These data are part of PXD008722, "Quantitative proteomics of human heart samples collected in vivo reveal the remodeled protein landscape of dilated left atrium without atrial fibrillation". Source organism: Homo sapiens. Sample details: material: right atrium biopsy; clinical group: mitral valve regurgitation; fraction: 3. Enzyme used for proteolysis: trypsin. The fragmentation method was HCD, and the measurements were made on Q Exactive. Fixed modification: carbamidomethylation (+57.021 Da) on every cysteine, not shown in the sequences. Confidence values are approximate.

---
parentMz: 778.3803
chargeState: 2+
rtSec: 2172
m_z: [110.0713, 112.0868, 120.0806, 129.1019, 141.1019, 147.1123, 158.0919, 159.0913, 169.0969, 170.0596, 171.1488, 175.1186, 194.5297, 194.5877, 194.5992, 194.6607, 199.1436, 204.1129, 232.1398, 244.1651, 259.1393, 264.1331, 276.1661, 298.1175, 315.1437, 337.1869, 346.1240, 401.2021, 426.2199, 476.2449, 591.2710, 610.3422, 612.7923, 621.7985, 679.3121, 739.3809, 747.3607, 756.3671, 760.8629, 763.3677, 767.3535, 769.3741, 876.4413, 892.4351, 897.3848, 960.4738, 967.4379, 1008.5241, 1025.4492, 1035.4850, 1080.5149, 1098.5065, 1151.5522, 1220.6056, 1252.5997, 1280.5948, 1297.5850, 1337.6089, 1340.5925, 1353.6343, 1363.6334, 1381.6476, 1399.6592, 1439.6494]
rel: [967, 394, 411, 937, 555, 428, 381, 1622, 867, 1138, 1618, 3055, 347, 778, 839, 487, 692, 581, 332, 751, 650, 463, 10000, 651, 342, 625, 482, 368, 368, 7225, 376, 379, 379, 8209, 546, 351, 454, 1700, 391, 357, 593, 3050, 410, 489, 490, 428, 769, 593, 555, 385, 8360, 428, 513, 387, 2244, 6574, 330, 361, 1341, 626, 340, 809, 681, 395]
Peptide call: VVDSLQTSLDAETR, carrying a sodium ion in place of a proton (+21.982 Da) at an undetermined site
Reliability: 90%
Interpreted peaks:
- 112.09: imm. R-NH3
- 158.09: y1-NH3
- 171.15: a2
- 175.12: y1
- 199.14: b2
- 259.14: y2-NH3
- 276.17: y2
- 476.24: y4
- 591.27: y5
- 679.31: y12++
- 747.36: b7-H2O
- 769.37: precursor-H2O++
- 892.44: y8
- 1080.51: b10
- 1151.55: b11
- 1220.61: y11
- 1252.60: a12
- 1280.59: b12
- 1340.59: y12-NH3
- 1363.63: b13-H2O
- 1381.65: b13
- 1439.65: y13-NH3